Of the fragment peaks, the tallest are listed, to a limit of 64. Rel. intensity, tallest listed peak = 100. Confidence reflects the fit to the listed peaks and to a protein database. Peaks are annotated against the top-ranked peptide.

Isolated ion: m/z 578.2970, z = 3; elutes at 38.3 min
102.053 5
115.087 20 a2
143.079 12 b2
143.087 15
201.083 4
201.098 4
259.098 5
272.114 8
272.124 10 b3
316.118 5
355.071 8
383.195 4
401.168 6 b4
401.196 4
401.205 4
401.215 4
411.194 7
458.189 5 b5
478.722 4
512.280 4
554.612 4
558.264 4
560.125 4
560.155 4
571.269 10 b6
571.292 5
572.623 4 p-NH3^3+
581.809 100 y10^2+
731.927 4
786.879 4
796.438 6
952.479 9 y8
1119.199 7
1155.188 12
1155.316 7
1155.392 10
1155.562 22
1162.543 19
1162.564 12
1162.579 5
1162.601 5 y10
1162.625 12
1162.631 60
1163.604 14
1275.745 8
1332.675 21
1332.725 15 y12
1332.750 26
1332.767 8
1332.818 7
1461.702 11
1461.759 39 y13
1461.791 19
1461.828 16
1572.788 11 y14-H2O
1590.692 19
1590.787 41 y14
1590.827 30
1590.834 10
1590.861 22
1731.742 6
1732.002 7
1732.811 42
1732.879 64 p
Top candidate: AAEEGIPINEDKFATK
P(correct): 0.90
Competing matches: none close
Chemical formula: C76H121N19O27 | Precursor mass error: +0.7 ppm | Residues the ladder does not order: P7-I8, N9-K16

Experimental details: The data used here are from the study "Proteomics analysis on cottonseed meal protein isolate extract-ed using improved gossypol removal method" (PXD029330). Sample organism: Gossypium hirsutum. The sample: material: cottonseed meal protein isolate; treatment: gossypol removal (phosphoric acid in ethanol). Digestion of the proteins employed trypsin. Acquisition was done on TripleTOF 6600.